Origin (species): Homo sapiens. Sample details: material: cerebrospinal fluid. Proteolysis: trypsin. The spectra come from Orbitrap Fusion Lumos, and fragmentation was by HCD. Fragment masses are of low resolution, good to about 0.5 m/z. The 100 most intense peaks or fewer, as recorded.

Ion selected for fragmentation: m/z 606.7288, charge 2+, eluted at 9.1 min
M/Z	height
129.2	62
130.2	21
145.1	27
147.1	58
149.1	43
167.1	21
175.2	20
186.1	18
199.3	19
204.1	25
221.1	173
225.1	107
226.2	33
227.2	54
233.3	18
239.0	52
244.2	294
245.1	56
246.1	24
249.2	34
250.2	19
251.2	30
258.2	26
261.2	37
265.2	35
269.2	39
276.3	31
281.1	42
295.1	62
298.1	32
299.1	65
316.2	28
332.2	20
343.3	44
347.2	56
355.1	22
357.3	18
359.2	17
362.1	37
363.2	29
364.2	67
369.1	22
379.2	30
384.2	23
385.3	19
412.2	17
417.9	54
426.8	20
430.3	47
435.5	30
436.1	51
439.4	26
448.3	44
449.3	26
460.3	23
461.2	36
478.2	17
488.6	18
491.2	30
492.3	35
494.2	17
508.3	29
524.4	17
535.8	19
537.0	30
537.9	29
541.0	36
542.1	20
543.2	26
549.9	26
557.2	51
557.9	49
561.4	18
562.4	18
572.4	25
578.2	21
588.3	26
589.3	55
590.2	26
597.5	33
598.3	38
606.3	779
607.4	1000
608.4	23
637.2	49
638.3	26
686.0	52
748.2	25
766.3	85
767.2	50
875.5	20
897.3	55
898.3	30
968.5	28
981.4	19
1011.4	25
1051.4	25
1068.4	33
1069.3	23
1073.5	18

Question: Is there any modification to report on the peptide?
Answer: No.

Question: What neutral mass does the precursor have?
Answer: Multiplying (m/z − 1.00728) by 2 gives a neutral mass of 1211.443 Da.

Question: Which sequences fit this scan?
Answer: GSGNMEEECEK
Conf.: 99%
Competing matches: nothing close

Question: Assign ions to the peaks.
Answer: 766.3 y6, 299.1 b4-NH3, 129.2 y1-H2O, 147.1 y1, 897.3 y7, 767.2 y6 isotope, 637.2 y5, 362.1 y3-NH3, 1068.4 y9, 298.1 b4-H2O, 276.3 y2, 898.3 y7 isotope, 491.2 y4-NH3, 379.2 y3, 508.3 y4, 316.2 b4, 145.1 b2, 638.3 y5 isotope, 258.2 y2-H2O, 1011.4 y8, 1051.4 y9-NH3, 1069.3 y9 isotope, 578.2 y10 2+

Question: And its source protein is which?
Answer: GDNF family receptor alpha-2 (GFRA2, O00451), residues 327 to 337.

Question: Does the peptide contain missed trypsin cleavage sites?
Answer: No missed sites.